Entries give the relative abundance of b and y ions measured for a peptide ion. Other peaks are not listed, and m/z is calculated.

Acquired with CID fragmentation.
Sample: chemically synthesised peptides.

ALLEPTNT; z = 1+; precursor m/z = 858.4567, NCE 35
> (335.156 | 100) (y3)
> (427.255 | 300) (b4)
> (432.209 | 9999) (y4)
> (524.308 | 100) (b5)
> (561.251 | 1000) (y5)
> (625.356 | 500) (b6)
> (674.336 | 800) (y6)
> (739.398 | 1899) (b7)

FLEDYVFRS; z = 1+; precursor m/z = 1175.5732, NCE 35
> (390.202 | 100) (b3)
> (505.229 | 300) (b4)
> (508.288 | 200) (y4)
> (668.293 | 300) (b5)
> (671.351 | 9999) (y5)
> (767.361 | 400) (b6)
> (786.378 | 3200) (y6)
> (914.429 | 200) (b7)
> (915.421 | 200) (y7)
> (1028.505 | 300) (y8)
> (1070.531 | 3701) (b8)

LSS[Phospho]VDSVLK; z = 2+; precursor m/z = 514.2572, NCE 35
> (147.113 | 600) (y1)
> (201.123 | 5600) (b2)
> (223.652 | 400) (y4++)
> (260.197 | 2600) (y2)
> (281.166 | 100) (y5++)
> (330.700 | 600) (y6++)
> (359.265 | 1100) (y3)
> (368.122 | 2400) (b3)
> (414.199 | 2300) (y7++)
> (446.297 | 4499) (y4)
> (457.715 | 3601) (y8++)
> (467.190 | 900) (b4)
> (561.324 | 9999) (y5)
> (582.217 | 1999) (b5)
> (660.393 | 4099) (y6)
> (669.249 | 300) (b6)
> (768.318 | 900) (b7)
> (827.391 | 8398) (y7)
> (881.402 | 1999) (b8)
> (914.423 | 4399) (y8)

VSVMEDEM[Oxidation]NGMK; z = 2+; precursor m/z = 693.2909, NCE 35
> (278.153 | 300) (y2)
> (286.176 | 800) (b3)
> (335.175 | 500) (y3)
> (417.217 | 800) (b4)
> (449.218 | 1500) (y4)
> (485.186 | 100) (y8++)
> (546.259 | 1300) (b5)
> (550.706 | 1999) (y9++)
> (596.253 | 1800) (y5)
> (600.241 | 8900) (y10++)
> (643.757 | 1999) (y11++)
> (661.286 | 2800) (b6)
> (725.296 | 2500) (y6)
> (790.329 | 500) (b7)
> (840.323 | 7997) (y7)
> (937.364 | 700) (b8)
> (969.365 | 9999) (y8)
> (1051.407 | 600) (b9)
> (1100.406 | 8700) (y9)
> (1108.429 | 500) (b10)
> (1199.474 | 1700) (y10)
> (1239.469 | 1200) (b11)
> (1286.506 | 400) (y11)

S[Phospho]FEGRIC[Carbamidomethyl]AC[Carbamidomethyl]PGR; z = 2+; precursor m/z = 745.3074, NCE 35
> (232.140 | 200) (y2)
> (329.193 | 1000) (y3)
> (385.665 | 100) (b6++)
> (417.191 | 200) (y7++)
> (444.117 | 200) (b3)
> (465.681 | 100) (b7++)
> (489.224 | 700) (y4)
> (495.242 | 700) (y8++)
> (501.138 | 200) (b4)
> (523.753 | 6201) (y9++)
> (560.261 | 700) (y5)
> (581.214 | 100) (b9++)
> (588.274 | 2400) (y10++)
> (629.741 | 400) (b10++)
> (657.239 | 400) (b5)
> (658.252 | 300) (b11++)
> (661.808 | 9999) (y11++)
> (720.292 | 1200) (y6)
> (770.323 | 300) (b6)
> (833.376 | 600) (y7)
> (930.354 | 400) (b7)
> (1001.391 | 400) (b8)
> (1161.422 | 500) (b9)
> (1258.474 | 200) (b10)
> (1315.496 | 100) (b11)

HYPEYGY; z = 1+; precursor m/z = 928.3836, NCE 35
> (301.130 | 600) (b2)
> (402.166 | 1100) (y3)
> (527.225 | 300) (b4)
> (628.261 | 9999) (y5)
> (690.288 | 1000) (b5)
> (747.310 | 700) (b6)
> (791.325 | 1999) (y6)

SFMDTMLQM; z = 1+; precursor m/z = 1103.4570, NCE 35
> (366.148 | 300) (b3)
> (391.201 | 100) (y3)
> (481.175 | 900) (b4)
> (522.241 | 400) (y4)
> (582.223 | 800) (b5)
> (623.289 | 600) (y5)
> (713.263 | 5497) (b6)
> (738.316 | 500) (y6)
> (826.347 | 8798) (b7)
> (869.357 | 900) (y7)
> (954.406 | 9999) (b8)

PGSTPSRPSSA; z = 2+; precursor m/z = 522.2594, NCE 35
> (155.081 | 400) (b2)
> (242.114 | 600) (b3)
> (343.161 | 1800) (b4)
> (351.182 | 700) (y7++)
> (361.172 | 700) (y4)
> (434.220 | 200) (b9++)
> (445.222 | 100) (y9++)
> (473.733 | 100) (y10++)
> (477.736 | 600) (b10++)
> (517.273 | 100) (y5)
> (604.305 | 600) (y6)
> (683.347 | 1100) (b7)
> (701.358 | 9999) (y7)
> (802.405 | 900) (y8)
> (889.437 | 1300) (y9)
> (946.459 | 1100) (y10)

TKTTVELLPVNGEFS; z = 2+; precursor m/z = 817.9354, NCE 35
> (253.118 | 100) (y2)
> (531.314 | 500) (b5)
> (553.225 | 200) (y5)
> (627.359 | 200) (b12++)
> (652.294 | 100) (y6)
> (660.356 | 300) (b6)
> (691.880 | 300) (b13++)
> (749.346 | 9999) (y7)
> (765.414 | 1400) (b14++)
> (773.440 | 1400) (b7)
> (862.430 | 1500) (y8)
> (886.524 | 8900) (b8)
> (975.515 | 300) (y9)
> (1082.646 | 600) (b10)
> (1104.557 | 800) (y10)
> (1196.688 | 200) (b11)
> (1382.753 | 400) (b13)
> (1405.721 | 100) (y13)

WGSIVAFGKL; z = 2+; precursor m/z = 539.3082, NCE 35
> (244.108 | 2400) (b2)
> (260.197 | 800) (y2)
> (268.166 | 200) (y5++)
> (317.218 | 5497) (y3)
> (317.700 | 700) (y6++)
> (331.140 | 2600) (b3)
> (374.242 | 500) (y7++)
> (417.758 | 100) (y8++)
> (444.224 | 2300) (b4)
> (446.269 | 500) (y9++)
> (464.287 | 5600) (y4)
> (473.761 | 1700) (b9++)
> (543.293 | 800) (b5)
> (614.330 | 2300) (b6)
> (634.392 | 9999) (y6)
> (747.476 | 3601) (y7)
> (761.398 | 3501) (b7)
> (818.420 | 1100) (b8)
> (834.508 | 5898) (y8)
> (891.530 | 3200) (y9)
> (946.515 | 2500) (b9)

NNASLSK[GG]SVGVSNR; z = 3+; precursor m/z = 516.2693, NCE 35
> (175.119 | 100) (y1)
> (229.093 | 1000) (b2)
> (289.162 | 200) (y2)
> (300.130 | 1100) (b3)
> (316.180 | 300) (y6++)
> (359.696 | 400) (y7++)
> (376.194 | 1800) (y3)
> (387.162 | 500) (b4)
> (415.212 | 300) (b7++)
> (458.728 | 700) (b8++)
> (475.262 | 1500) (y4)
> (480.765 | 800) (y8++)
> (500.246 | 1200) (b5)
> (508.262 | 1999) (b9++)
> (524.281 | 600) (y9++)
> (532.284 | 9999) (y5)
> (536.773 | 400) (b10++)
> (580.823 | 600) (y10++)
> (586.307 | 400) (b11++)
> (587.278 | 900) (b6)
> (624.339 | 4499) (y11++)
> (629.823 | 400) (b12++)
> (631.352 | 800) (y6)
> (659.857 | 6201) (y12++)
> (686.844 | 300) (b13++)
> (716.879 | 700) (y13++)
> (718.384 | 700) (y7)
> (829.416 | 200) (b7)
> (916.448 | 200) (b8)

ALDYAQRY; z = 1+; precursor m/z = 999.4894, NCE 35
> (534.256 | 200) (b5)
> (537.278 | 1300) (y4)
> (662.314 | 100) (b6)
> (700.341 | 9999) (y5)
> (815.368 | 400) (y6)
> (818.416 | 1000) (b7)